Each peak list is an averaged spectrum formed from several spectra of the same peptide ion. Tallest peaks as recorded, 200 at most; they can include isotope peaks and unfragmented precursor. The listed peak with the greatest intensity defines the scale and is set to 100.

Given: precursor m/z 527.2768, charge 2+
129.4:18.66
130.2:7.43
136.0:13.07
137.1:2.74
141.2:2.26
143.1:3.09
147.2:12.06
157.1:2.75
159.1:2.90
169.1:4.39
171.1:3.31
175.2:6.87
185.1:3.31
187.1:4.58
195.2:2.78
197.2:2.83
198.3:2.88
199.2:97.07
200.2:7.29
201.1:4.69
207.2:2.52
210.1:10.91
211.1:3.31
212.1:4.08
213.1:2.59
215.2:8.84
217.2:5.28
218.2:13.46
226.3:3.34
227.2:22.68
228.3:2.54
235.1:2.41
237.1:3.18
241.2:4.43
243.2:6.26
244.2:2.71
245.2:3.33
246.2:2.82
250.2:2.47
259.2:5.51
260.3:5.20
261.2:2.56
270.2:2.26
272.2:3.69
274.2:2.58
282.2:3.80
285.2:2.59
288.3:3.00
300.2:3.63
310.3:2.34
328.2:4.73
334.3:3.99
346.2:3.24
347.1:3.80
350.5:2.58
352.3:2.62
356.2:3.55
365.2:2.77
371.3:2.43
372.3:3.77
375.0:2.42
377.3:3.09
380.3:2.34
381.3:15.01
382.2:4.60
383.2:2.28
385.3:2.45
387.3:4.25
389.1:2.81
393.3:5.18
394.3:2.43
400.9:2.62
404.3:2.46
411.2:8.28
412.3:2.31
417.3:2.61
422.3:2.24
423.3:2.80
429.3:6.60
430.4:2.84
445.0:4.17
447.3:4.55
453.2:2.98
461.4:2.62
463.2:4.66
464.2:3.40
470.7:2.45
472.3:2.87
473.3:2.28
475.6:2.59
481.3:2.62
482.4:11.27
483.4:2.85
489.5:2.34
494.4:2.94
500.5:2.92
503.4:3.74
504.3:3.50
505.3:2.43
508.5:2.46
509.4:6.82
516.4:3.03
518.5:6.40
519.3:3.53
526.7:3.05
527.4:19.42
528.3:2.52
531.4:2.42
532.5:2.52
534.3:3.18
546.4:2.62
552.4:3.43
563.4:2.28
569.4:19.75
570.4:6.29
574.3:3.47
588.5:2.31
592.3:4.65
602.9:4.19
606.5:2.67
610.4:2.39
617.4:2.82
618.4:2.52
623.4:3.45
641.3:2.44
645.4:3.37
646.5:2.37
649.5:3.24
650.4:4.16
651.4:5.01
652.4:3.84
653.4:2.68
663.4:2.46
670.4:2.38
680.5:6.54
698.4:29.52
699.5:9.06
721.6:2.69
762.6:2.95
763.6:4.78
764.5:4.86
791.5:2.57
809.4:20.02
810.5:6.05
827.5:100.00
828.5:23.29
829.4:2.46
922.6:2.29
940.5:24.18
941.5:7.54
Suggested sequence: LLEESTYAK
Certainty: very high, 99%
Modified residues: none; Share of listed intensity explained: 47%; Cleavages seen: 8 of 8; Residues whose order the peaks leave open: none
Fragment matches:
136.0,imm. Y
147.2,y1
199.2,a2
218.2,y2
227.2,b2
356.2,b3
381.3,y3
382.2,y3 iso1
482.4,y4
483.4,y4 iso1
569.4,y5
570.4,y5 iso1
698.4,y6
699.5,y6 iso1
809.4,y7-H2O
827.5,y7
828.5,y7 iso1
940.5,y8
941.5,y8 iso1

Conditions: Organism(s): Zea mays. Acquired with HCD fragmentation. Fragment m/z values are accurate only to about 0.5.